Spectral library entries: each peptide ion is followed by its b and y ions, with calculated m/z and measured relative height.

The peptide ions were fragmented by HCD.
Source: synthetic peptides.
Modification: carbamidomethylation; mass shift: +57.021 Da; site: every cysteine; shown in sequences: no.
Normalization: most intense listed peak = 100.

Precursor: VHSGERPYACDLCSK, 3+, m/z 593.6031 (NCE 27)
mz:147.113 ab:1.35 [y1]
mz:234.145 ab:2.81 [y2]
mz:237.135 ab:25.93 [b2]
mz:324.167 ab:3.01 [b3]
mz:333.670 ab:0.31 [b6++]
mz:394.175 ab:1.31 [y3]
mz:507.260 ab:4.08 [y4]
mz:622.286 ab:0.35 [y5]
mz:635.289 ab:0.51 [y10++]
mz:636.775 ab:3.82 [b11++]
mz:693.317 ab:1.49 [b12++]
mz:728.321 ab:12.36 [y12++]
mz:771.837 ab:100.00 [y13++]
mz:773.332 ab:0.51 [b13++]
mz:782.317 ab:0.47 [y6]
mz:816.848 ab:0.44 [b14++]
mz:840.367 ab:3.58 [y14++]
mz:853.354 ab:0.53 [y7]
mz:1113.470 ab:0.38 [y9]

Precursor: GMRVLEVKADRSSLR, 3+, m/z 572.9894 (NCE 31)
mz:175.119 ab:70.70 [y1]
mz:189.069 ab:6.95 [b2]
mz:288.203 ab:3.51 [y2]
mz:309.688 ab:100.00 [y5++]
mz:345.170 ab:15.16 [b3]
mz:375.235 ab:3.60 [y3]
mz:402.720 ab:9.86 [y7++]
mz:444.239 ab:3.64 [b4]
mz:462.267 ab:15.32 [y4]
mz:466.767 ab:7.12 [y8++]
mz:492.787 ab:3.39 [b9++]
mz:516.301 ab:85.25 [y9++]
mz:550.300 ab:4.18 [b10++]
mz:557.323 ab:12.12 [b5]
mz:580.823 ab:24.43 [y10++]
mz:618.368 ab:4.66 [y5]
mz:637.365 ab:44.82 [y11++]
mz:686.365 ab:59.03 [b6]
mz:686.899 ab:47.34 [y12++]
mz:715.383 ab:12.37 [b13++]
mz:771.925 ab:38.82 [b14++]
mz:785.434 ab:15.25 [b7]
mz:913.529 ab:2.95 [b8]
mz:1099.593 ab:24.71 [b10]

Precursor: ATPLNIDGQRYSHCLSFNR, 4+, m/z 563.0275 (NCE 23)
mz:173.092 ab:15.36 [b2]
mz:175.119 ab:0.20 [y1]
mz:383.229 ab:0.29 [b4]
mz:398.692 ab:2.24 [y6++]
mz:436.230 ab:0.64 [y3]
mz:467.222 ab:0.20 [y7++]
mz:508.909 ab:6.07 [y12+++]
mz:523.262 ab:4.04 [y4]
mz:547.251 ab:1.42 [y13+++]
mz:584.946 ab:1.62 [y14+++]
mz:622.960 ab:14.04 [y15+++]
mz:636.346 ab:2.17 [y5]
mz:660.655 ab:7.88 [y16+++]
mz:693.006 ab:100.00 [y17+++]
mz:762.860 ab:1.85 [y12++]
mz:796.377 ab:1.09 [y6]
mz:820.373 ab:2.55 [y13++]
mz:876.915 ab:0.90 [y14++]
mz:933.937 ab:3.62 [y15++]
mz:990.479 ab:0.79 [y16++]

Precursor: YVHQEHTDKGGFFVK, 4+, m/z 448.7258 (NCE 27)
mz:147.113 ab:18.43 [y1]
mz:246.181 ab:5.41 [y2]
mz:263.139 ab:9.02 [b2]
mz:391.732 ab:2.36 [y7++]
mz:393.250 ab:3.05 [y3]
mz:397.683 ab:2.76 [b6++]
mz:400.198 ab:2.19 [b3]
mz:448.206 ab:17.87 [b7++]
mz:467.218 ab:2.51 [b12+++]
mz:499.769 ab:10.25 [y9++]
mz:510.588 ab:100.00 [y13+++]
mz:543.611 ab:22.62 [y14+++]
mz:654.361 ab:8.43 [y6]
mz:696.849 ab:7.54 [y12++]
mz:773.857 ab:6.45 [b13++]

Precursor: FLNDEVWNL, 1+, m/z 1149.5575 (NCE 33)
mz:261.160 ab:49.27 [b2]
mz:375.203 ab:55.91 [b3]
mz:490.230 ab:100.00 [b4]
mz:619.272 ab:79.15 [b5]

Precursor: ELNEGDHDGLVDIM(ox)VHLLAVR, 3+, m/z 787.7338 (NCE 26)
mz:175.119 ab:30.37 [y1]
mz:243.134 ab:22.68 [b2]
mz:354.729 ab:30.67 [y6++]
mz:458.309 ab:59.47 [y4]
mz:534.323 ab:100.00 [y9++]
mz:571.393 ab:56.92 [y5]
mz:591.837 ab:26.64 [y10++]
mz:647.781 ab:27.89 [b12++]
mz:708.452 ab:86.60 [y6]
mz:807.520 ab:63.79 [y7]
mz:852.467 ab:24.46 [y15++]
mz:895.904 ab:65.16 [b16++]
mz:938.491 ab:69.97 [y17++]
mz:1060.034 ab:27.06 [y19++]
mz:1182.666 ab:25.34 [y10]
mz:1294.555 ab:29.49 [b12]

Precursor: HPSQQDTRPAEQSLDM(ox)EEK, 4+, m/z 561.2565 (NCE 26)
mz:147.113 ab:5.58 [y1]
mz:225.608 ab:1.29 [b4++]
mz:235.119 ab:21.94 [b2]
mz:276.155 ab:5.59 [y2]
mz:289.638 ab:4.77 [b5++]
mz:322.151 ab:0.96 [b3]
mz:334.134 ab:6.28 [y5++]
mz:347.151 ab:3.49 [b6++]
mz:390.676 ab:17.46 [y6++]
mz:397.675 ab:1.27 [b7++]
mz:405.198 ab:2.63 [y3]
mz:416.530 ab:2.62 [b11+++]
mz:434.192 ab:7.86 [y7++]
mz:450.210 ab:7.34 [b4]
mz:459.216 ab:3.64 [b12+++]
mz:475.726 ab:8.21 [b8++]
mz:488.227 ab:12.08 [b13+++]
mz:498.221 ab:4.91 [y8++]
mz:552.233 ab:19.92 [y4]
mz:559.771 ab:16.67 [b10++]
mz:564.264 ab:1.16 [b15+++]
mz:578.268 ab:2.32 [b5]
mz:624.292 ab:90.53 [b11++]
mz:667.260 ab:100.00 [y5]
mz:688.321 ab:50.68 [b12++]
mz:693.295 ab:9.90 [b6]
mz:702.320 ab:2.55 [y18+++]
mz:731.837 ab:56.10 [b13++]
mz:775.362 ab:5.37 [y13++]
mz:780.344 ab:43.70 [y6]
mz:788.379 ab:4.16 [b14++]
mz:832.875 ab:6.46 [y14++]
mz:845.893 ab:3.35 [b15++]
mz:867.376 ab:48.12 [y7]
mz:919.410 ab:0.88 [b16++]
mz:995.435 ab:1.04 [y8]

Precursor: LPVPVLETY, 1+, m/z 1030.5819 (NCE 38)
mz:182.081 ab:13.78 [y1]
mz:211.144 ab:63.77 [b2]
mz:283.129 ab:31.25 [y2]
mz:310.213 ab:100.00 [b3]
mz:407.265 ab:24.66 [b4]
mz:412.171 ab:1.75 [y3]
mz:506.334 ab:11.48 [b5]
mz:525.255 ab:1.40 [y4]
mz:619.418 ab:1.21 [b6]
mz:721.377 ab:8.49 [y6]
mz:748.460 ab:1.12 [b7]

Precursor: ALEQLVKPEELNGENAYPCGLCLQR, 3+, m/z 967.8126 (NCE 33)
mz:175.119 ab:4.88 [y1]
mz:185.128 ab:6.39 [b2]
mz:303.178 ab:2.56 [y2]
mz:314.171 ab:3.49 [b3]
mz:416.262 ab:3.22 [y3]
mz:442.230 ab:8.72 [b4]
mz:453.718 ab:1.41 [y7++]
mz:502.244 ab:23.49 [y8++]
mz:555.314 ab:11.40 [b5]
mz:576.292 ab:6.94 [y4]
mz:583.776 ab:2.97 [y9++]
mz:654.382 ab:10.67 [b6]
mz:689.376 ab:1.99 [y5]
mz:711.385 ab:3.01 [b13++]
mz:746.398 ab:10.85 [y6]
mz:769.348 ab:2.56 [y13++]
mz:782.477 ab:0.85 [b7]
mz:868.447 ab:8.51 [b16++]
mz:906.428 ab:10.46 [y7]
mz:1003.481 ab:100.00 [y8]
mz:1124.528 ab:1.07 [y19++]
mz:1137.615 ab:2.81 [b10]
mz:1166.545 ab:16.19 [y9]
mz:1237.582 ab:5.41 [y10]
mz:1250.699 ab:2.43 [b11]
mz:1294.633 ab:1.01 [y22++]
mz:1351.625 ab:5.47 [y11]
mz:1364.742 ab:1.80 [b12]
mz:1537.689 ab:1.17 [y13]
mz:1550.806 ab:1.20 [b14]
mz:1735.886 ab:0.88 [b16]

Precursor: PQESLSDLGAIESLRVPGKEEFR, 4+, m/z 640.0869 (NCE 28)
mz:175.119 ab:2.39 [y1]
mz:226.119 ab:3.09 [b2]
mz:322.187 ab:6.37 [y2]
mz:355.161 ab:4.05 [b3]
mz:431.725 ab:5.67 [y7++]
mz:442.193 ab:9.38 [b4]
mz:451.230 ab:2.74 [y3]
mz:482.928 ab:6.23 [y12+++]
mz:520.623 ab:24.24 [y13+++]
mz:544.302 ab:11.63 [y14+++]
mz:555.277 ab:1.55 [b5]
mz:559.309 ab:3.33 [y9++]
mz:563.309 ab:20.61 [y15+++]
mz:580.273 ab:4.75 [y4]
mz:601.004 ab:11.17 [y16+++]
mz:615.851 ab:7.88 [y10++]
mz:639.346 ab:9.56 [y17+++]
mz:642.309 ab:2.51 [b6]
mz:659.367 ab:47.31 [y11++]
mz:706.051 ab:9.02 [y19+++]
mz:723.889 ab:100.00 [y12++]
mz:746.053 ab:1.36 [b21+++]
mz:757.336 ab:22.92 [b7]
mz:765.389 ab:2.43 [y6]
mz:780.431 ab:42.33 [y13++]
mz:798.915 ab:1.90 [b15++]
mz:815.949 ab:11.88 [y14++]
mz:844.460 ab:35.72 [y15++]
mz:848.449 ab:2.51 [b16++]
mz:862.442 ab:6.71 [y7]
mz:870.420 ab:3.37 [b8]
mz:901.002 ab:4.34 [y16++]
mz:927.442 ab:12.19 [b9]
mz:958.515 ab:4.93 [y17++]
mz:998.479 ab:16.25 [b10]

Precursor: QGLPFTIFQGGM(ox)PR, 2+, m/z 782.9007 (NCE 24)
mz:175.119 ab:0.43 [y1]
mz:186.087 ab:17.69 [b2]
mz:272.172 ab:9.36 [y2]
mz:299.171 ab:82.03 [b3]
mz:396.224 ab:1.69 [b4]
mz:419.207 ab:2.04 [y3]
mz:461.234 ab:0.18 [y8++]
mz:476.229 ab:2.94 [y4]
mz:511.758 ab:0.44 [y9++]
mz:533.250 ab:16.76 [y5]
mz:543.293 ab:3.75 [b5]
mz:585.292 ab:0.49 [y10++]
mz:633.819 ab:100.00 [y11++]
mz:644.340 ab:3.72 [b6]
mz:661.309 ab:14.99 [y6]
mz:690.361 ab:11.60 [y12++]
mz:718.871 ab:0.59 [y13++]
mz:757.424 ab:4.52 [b7]
mz:808.377 ab:45.97 [y7]
mz:904.493 ab:1.28 [b8]
mz:921.461 ab:15.77 [y8]
mz:1022.509 ab:18.99 [y9]
mz:1032.551 ab:1.56 [b9]
mz:1089.573 ab:0.37 [b10]
mz:1146.594 ab:0.21 [b11]
mz:1169.577 ab:5.23 [y10]
mz:1266.630 ab:88.92 [y11]
mz:1293.630 ab:1.60 [b12]
mz:1379.714 ab:0.75 [y12]
mz:1436.735 ab:0.81 [y13]

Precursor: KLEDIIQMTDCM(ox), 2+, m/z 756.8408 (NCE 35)
mz:166.053 ab:92.87 [y1]
mz:242.186 ab:7.31 [b2]
mz:326.084 ab:100.00 [y2]
mz:356.716 ab:0.78 [b6++]
mz:371.229 ab:13.55 [b3]
mz:420.745 ab:1.64 [b7++]
mz:441.111 ab:24.30 [y3]
mz:486.256 ab:23.00 [b4]
mz:486.265 ab:23.00 [b8++]
mz:542.159 ab:21.96 [y4]
mz:599.340 ab:36.18 [b5]
mz:673.199 ab:12.45 [y5]
mz:712.424 ab:26.37 [b6]
mz:801.258 ab:5.06 [y6]
mz:840.483 ab:14.65 [b7]
mz:914.342 ab:1.45 [y7]
mz:971.523 ab:8.80 [b8]
mz:1072.571 ab:3.24 [b9]
mz:1187.598 ab:7.04 [b10]

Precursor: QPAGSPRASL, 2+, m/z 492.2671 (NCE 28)
mz:132.102 ab:13.37 [y1]
mz:219.134 ab:7.29 [y2]
mz:226.119 ab:1.51 [b2]
mz:272.166 ab:3.03 [y5++]
mz:290.171 ab:0.51 [y3]
mz:297.156 ab:1.02 [b3]
mz:315.682 ab:3.67 [y6++]
mz:344.193 ab:5.70 [y7++]
mz:354.177 ab:0.64 [b4]
mz:379.711 ab:4.35 [y8++]
mz:426.720 ab:19.68 [b9++]
mz:428.238 ab:11.61 [y9++]
mz:446.272 ab:3.19 [y4]
mz:543.325 ab:100.00 [y5]
mz:630.357 ab:18.41 [y6]
mz:687.378 ab:30.71 [y7]
mz:758.416 ab:51.07 [y8]